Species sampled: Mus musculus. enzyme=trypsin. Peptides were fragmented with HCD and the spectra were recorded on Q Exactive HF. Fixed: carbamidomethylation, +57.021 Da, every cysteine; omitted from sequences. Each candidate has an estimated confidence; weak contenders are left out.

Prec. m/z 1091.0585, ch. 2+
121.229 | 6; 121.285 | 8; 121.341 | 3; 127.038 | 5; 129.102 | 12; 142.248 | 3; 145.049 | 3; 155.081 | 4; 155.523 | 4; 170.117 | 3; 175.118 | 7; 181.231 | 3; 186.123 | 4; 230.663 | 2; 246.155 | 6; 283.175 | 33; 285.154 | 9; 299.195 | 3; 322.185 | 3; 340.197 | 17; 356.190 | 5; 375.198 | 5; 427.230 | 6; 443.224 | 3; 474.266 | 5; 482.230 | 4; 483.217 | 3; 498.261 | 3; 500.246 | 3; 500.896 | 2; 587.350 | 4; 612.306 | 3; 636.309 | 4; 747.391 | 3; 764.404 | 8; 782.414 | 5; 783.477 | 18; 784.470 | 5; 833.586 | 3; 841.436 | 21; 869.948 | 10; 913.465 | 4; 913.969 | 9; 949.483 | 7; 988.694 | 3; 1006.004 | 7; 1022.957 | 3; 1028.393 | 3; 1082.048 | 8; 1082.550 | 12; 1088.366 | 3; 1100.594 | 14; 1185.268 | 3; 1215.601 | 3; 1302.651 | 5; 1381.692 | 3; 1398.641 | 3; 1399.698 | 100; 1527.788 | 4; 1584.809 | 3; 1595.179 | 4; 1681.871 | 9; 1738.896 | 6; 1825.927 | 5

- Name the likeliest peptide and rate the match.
  AVNASGPGKPSDTSEPVLVEAR
Est. probability: 0.99

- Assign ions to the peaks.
  155.081 is internal-GP, 175.118 is y1, 186.123 is internal-GK, 246.155 is y2, 283.175 is internal-PGK, 285.154 is b3, 340.197 is internal-GPGK, 356.190 is b4, 375.198 is y3, 443.224 is b5, 474.266 is y4, 482.230 is b6-H2O, 483.217 is b6-NH3, 500.246 is b6, 587.350 is y5, 636.309 is b8-H2O, 764.404 is y14²⁺, 782.414 is b9, 783.477 is y7, 841.436 is y16²⁺, 869.948 is y17²⁺, 913.465 is y18²⁺, 913.969 is y18²⁺ isotope, 949.483 is b11-NH3, 1006.004 is y20²⁺, 1082.048 is precursor-H2O²⁺, 1082.550 is precursor-NH3²⁺, 1100.594 is y10, 1215.601 is y11, 1302.651 is y12, 1381.692 is y13-H2O, 1398.641 is b15, 1399.698 is y13, 1527.788 is y14, 1584.809 is y15, 1681.871 is y16, 1738.896 is y17, 1825.927 is y18

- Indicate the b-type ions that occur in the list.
  b3, b4, b5, b6, b9 and b15.